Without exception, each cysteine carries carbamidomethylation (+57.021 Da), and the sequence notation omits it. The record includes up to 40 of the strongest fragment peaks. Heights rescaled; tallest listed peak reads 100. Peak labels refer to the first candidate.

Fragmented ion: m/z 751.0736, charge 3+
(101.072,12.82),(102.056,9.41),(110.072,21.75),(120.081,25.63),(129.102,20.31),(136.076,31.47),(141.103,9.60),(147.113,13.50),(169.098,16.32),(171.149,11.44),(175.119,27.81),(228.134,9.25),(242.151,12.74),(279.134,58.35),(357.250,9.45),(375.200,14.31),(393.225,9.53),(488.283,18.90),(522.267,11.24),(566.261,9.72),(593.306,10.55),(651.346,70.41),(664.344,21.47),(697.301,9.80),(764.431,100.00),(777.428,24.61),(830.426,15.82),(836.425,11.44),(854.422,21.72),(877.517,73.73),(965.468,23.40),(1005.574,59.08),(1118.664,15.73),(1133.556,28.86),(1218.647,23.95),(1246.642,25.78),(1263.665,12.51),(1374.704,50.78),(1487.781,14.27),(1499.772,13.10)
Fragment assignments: 764.431 y6; 877.517 y7; 651.346 y5; 1005.574 y8; 1374.704 b13; 136.076 imm Y; 1133.556 b11; 175.119 y1; 1246.642 b12; 1218.647 a12; 965.468 b9; 110.072 imm H; 488.283 y4; 169.098 int(PA); 1118.664 y9; 375.200 y3; 1487.781 b14; 101.072 imm Q; 242.151 int(LQ); 836.425 b8; 522.267 b5; 593.306 b6; 141.103 int(PA-CO); 393.225 b4; 102.056 imm E
Top hit: AALHEAKDEPALQIIYIAER [0.99]
Modifications: none
Mass error: -0.8 ppm
Backbone bonds with an ion: 13 of 19
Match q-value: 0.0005
Protein's organism: Trypanosoma brucei
Observed mass: 2250.199 Da
Order taken from the database: A1-H4, K7-D8, P10-A11, A18-E19

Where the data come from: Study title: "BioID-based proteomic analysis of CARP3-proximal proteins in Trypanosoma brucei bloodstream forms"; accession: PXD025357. Organism(s): Trypanosoma brucei. The sample: material: cells; time: bloodstream form. The peptides come from proteins digested with trypsin. Source instrument: Q Exactive. Peaks come from MaxQuant's processed lists, in which most multiply charged fragments are given as 1+.